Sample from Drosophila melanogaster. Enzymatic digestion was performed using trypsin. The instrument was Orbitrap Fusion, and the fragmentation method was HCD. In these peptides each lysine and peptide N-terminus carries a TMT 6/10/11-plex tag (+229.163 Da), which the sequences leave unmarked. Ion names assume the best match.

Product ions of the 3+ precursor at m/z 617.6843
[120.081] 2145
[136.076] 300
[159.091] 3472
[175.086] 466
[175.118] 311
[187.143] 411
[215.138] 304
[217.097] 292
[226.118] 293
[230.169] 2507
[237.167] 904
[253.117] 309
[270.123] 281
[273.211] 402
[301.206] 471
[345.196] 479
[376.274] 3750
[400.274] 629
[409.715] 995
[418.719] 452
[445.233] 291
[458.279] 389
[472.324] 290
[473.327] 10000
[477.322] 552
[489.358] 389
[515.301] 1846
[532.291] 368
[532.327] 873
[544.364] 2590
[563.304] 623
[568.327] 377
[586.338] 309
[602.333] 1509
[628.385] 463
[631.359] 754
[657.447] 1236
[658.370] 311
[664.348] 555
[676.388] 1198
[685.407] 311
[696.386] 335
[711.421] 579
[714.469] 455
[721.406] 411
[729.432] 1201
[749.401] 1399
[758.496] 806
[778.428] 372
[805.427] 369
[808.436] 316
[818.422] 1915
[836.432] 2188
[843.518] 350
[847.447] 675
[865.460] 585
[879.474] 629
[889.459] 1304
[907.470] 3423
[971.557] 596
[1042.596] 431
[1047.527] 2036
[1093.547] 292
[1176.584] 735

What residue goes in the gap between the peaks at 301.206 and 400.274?
For a gap of 99.068, the match is valine (V), with residue mass 99.068.

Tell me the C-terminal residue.
Lysine, symbol K.

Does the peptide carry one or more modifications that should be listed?
No, there is none to report.

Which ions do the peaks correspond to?
- 120.08: imm. F
- 159.09: imm. W
- 187.14: int(TL-CO)
- 215.14: int(TL)
- 230.17: whole tag
- 237.17: y(2)²⁺
- 273.21: a(1)
- 301.21: b(1)
- 376.27: y(1)
- 400.27: b(2)
- 473.33: y(2)
- 515.30: b(3)
- 544.36: y(3)
- 602.33: b(4)
- 657.45: y(4)
- 721.41: a(5)
- 749.40: b(5)
- 758.50: y(5)
- 808.44: a(6)
- 818.42: b(6)-H2O
- 836.43: b(6)
- 879.47: a(7)
- 889.46: b(7)-H2O
- 907.47: b(7)
- 1093.55: b(8)
- 1176.58: b(9)-H2O

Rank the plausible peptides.
AVDSFSAWTLAPK
Est. probability: 0.99